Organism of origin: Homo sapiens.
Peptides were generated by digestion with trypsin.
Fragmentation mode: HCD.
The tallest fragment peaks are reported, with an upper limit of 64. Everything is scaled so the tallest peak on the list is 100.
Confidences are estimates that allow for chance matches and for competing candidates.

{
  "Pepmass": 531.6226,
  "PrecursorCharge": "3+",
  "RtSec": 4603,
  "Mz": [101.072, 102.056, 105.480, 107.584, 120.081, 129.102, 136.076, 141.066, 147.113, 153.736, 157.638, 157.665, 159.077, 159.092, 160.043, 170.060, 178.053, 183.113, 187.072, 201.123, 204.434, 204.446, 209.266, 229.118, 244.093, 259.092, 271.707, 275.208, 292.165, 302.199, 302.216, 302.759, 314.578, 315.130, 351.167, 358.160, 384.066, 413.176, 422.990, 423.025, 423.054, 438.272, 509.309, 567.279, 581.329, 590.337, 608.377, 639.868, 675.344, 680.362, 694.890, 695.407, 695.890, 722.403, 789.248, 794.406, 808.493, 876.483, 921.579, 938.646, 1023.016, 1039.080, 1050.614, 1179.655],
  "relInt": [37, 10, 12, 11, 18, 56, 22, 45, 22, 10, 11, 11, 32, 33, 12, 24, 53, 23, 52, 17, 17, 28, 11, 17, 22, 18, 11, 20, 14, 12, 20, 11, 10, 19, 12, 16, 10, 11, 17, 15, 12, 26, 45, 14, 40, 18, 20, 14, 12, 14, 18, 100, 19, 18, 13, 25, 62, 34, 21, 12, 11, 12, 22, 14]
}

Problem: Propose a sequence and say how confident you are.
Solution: ADQVEEILSVAYKK (confident)

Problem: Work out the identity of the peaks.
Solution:
* 101.072 = immonium Q
* 102.056 = immonium E
* 129.102 = y(1)-H2O
* 136.076 = immonium Y
* 147.113 = y(1)
* 159.077 = a(2)
* 187.072 = b(2)
* 275.208 = y(2)
* 315.130 = b(3)
* 358.160 = int(VEE)
* 438.272 = y(3)
* 509.309 = y(4)
* 581.329 = y(10)-H2O 2+
* 590.337 = y(10) 2+
* 608.377 = y(5)
* 639.868 = y(11) 2+
* 694.890 = y(12)-H2O 2+
* 695.407 = y(6)
* 808.493 = y(7)
* 921.579 = y(8)
* 1050.614 = y(9)
* 1179.655 = y(10)